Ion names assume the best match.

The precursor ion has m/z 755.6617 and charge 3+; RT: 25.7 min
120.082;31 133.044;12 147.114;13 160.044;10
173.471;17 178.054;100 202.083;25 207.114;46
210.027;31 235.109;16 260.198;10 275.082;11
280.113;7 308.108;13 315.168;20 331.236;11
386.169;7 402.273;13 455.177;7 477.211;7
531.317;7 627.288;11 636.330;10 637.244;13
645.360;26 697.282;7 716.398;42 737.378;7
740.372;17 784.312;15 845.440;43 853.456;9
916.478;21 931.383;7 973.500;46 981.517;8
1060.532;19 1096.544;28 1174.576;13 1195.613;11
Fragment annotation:
ion	m/z
y1	147.114
y2	260.198
y3	331.236
y4	402.273
y5	531.317
y6	645.360
y7	716.398
y8	845.440
y9	916.478
y10	973.500
y11	1060.532
y12	1174.576
b2	235.109
b5	477.211
b6	637.244
b7	784.312
b8	931.383
a2	207.114
internal NS	202.083
internal C[Carbamidomethyl]N	275.082
internal C[Carbamidomethyl]F-28	280.113
internal C[Carbamidomethyl]F	308.108
internal AEAN	386.169
internal C[Carbamidomethyl]FF	455.177
immonium F	120.082
immonium C(cam)	133.044
Proposed peptides:
- SFGGQC[Carbamidomethyl]FFC[Carbamidomethyl]NSGAEANEAAIK, confident
Modified residues: carbamidomethylation on C6 and carbamidomethylation on C9
Calculated monoisotopic mass: 2263.9627 Da
Explained intensity: 63%
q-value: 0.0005
Protein's organism: Kuenenia stuttgartiensis
Precursor neutral mass: 2263.963 Da

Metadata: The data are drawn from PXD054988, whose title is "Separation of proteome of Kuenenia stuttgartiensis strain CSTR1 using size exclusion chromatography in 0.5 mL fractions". The sample comes from Candidatus Kuenenia stuttgartensis. The sample: run type: fraction series; strain: CSTR1; material: cell extract; extract: size exclusion fraction F17 (0.5 mL); fraction: F17. Proteolysis was carried out with trypsin. Instrument: Orbitrap Fusion (fragmentation by HCD).